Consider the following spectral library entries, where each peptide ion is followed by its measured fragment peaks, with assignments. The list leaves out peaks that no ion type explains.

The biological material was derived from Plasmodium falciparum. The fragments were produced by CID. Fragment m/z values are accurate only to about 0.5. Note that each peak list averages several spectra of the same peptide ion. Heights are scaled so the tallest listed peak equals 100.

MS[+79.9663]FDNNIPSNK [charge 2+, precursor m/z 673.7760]
299.15 3 b2
445.26 100 y4
561.25 5 b4
655.34 12 y6-17
665.14 24 precursor-18^2
786.57 8 y7
804.31 67 b7-98
805.30 21 b7-98 iso1
885.29 4 b7-17
886.36 3 b7-17 iso1
902.40 9 b7
903.42 6 b7 iso1
1048.62 2 y9
Estimated confidence: 0.99